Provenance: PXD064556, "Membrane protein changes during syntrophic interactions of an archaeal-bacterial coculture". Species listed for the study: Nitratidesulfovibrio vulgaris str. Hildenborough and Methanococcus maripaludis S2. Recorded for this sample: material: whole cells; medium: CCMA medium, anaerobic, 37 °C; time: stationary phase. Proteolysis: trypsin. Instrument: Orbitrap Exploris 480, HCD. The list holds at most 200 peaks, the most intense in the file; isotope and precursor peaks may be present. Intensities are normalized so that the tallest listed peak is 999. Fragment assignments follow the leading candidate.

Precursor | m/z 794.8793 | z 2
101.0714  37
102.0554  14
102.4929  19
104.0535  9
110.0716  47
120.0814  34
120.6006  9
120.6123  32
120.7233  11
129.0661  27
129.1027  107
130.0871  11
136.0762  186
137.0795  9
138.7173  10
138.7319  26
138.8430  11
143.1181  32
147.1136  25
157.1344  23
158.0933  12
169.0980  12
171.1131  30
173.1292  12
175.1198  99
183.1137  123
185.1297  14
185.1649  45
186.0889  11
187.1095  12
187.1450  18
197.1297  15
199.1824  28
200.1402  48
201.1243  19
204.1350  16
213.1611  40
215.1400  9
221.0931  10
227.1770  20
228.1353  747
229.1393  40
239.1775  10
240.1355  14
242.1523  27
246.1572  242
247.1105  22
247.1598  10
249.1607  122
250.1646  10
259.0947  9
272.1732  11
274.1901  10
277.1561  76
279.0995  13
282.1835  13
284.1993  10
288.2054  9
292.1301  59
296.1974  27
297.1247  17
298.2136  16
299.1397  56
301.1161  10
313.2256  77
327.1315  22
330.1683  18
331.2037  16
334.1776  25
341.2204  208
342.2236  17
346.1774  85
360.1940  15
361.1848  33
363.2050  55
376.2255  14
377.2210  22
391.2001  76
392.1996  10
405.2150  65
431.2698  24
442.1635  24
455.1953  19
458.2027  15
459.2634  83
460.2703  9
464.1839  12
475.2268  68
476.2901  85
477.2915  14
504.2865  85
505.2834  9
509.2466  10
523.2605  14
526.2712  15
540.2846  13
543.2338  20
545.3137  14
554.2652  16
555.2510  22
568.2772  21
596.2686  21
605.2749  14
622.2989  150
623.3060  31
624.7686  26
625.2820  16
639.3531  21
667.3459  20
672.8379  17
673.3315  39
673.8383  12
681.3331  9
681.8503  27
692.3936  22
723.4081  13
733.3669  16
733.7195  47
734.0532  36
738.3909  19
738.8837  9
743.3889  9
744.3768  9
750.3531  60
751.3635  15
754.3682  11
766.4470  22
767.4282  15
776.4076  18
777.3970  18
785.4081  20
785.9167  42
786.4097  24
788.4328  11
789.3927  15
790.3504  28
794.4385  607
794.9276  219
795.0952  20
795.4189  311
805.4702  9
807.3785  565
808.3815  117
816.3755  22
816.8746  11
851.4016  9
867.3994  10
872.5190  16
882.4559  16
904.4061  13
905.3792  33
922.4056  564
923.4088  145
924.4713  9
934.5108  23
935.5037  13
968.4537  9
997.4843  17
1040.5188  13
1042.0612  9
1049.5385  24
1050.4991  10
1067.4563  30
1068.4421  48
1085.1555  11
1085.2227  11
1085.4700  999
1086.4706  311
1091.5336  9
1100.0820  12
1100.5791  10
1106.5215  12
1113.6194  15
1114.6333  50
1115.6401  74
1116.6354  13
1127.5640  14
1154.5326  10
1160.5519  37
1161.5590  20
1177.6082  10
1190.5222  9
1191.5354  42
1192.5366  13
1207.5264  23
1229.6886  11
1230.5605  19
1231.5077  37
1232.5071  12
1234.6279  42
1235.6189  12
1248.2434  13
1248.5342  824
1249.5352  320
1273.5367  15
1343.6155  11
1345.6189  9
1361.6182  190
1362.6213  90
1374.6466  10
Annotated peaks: 1085.4700 y(9), 1248.5342 y(10), 228.1353 b(3), 807.3785 y(7), 922.4056 y(8), 1249.5352 y(10) M+1, 1086.4706 y(9) M+1, 246.1572 y(2), 341.2204 b(4), 1361.6182 y(11), 136.0762 Imm-Y, 622.2989 y(5), 923.4088 y(8) M+1, 249.1607 internal LY-CO, 808.3815 y(7) M+1, 175.1198 y(1), 1362.6213 y(11) M+1, 476.2901 a(5), 504.2865 b(5), 313.2256 a(4), 277.1561 internal LY, 475.2268 y(4), 750.3531 y(6), 200.1402 a(3), 1068.4421 y(9)-NH3, 185.1649 internal VL-CO, 213.1611 internal VL, 229.1393 b(3) M+1, 1231.5077 y(10)-NH3, 101.0714 a(2), 120.0814 Imm-F, 905.3792 y(8)-NH3, 361.1848 y(3), 143.1181 internal AV-CO, 623.3060 y(5) M+1, 171.1131 internal AV, 1067.4563 y(9)-H2O, 790.3504 y(7)-NH3, 129.0661 b(2), 624.7686 y(10) 2+, 442.1635 internal YYD, 555.2510 internal LYYD, 639.3531 a(6), 543.2338 y(9) 2+, 667.3459 b(6), 342.2236 b(4) M+1, 458.2027 y(4)-NH3, 376.2255 internal VLY, 605.2749 y(5)-NH3, 477.2915 a(5) M+1, 279.0995 internal YD, 158.0933 y(1)-NH3, 1232.5071 y(10)-NH3 M+1, 186.0889 internal GQ, 284.1993 internal AVL, 250.1646 internal LY-CO M+1, 301.1161 internal DGQ, 247.1598 y(2) M+1, 137.0795 Imm-Y M+1
Likeliest peptide: GAVLYYDGQFNDAR
Confidence in the match: 99%
Mass error: +7.7 ppm; Protein's organism: Nitratidesulfovibrio vulgaris; Measured neutral mass: 1587.744 Da; Residues the ladder does not order: G1-A2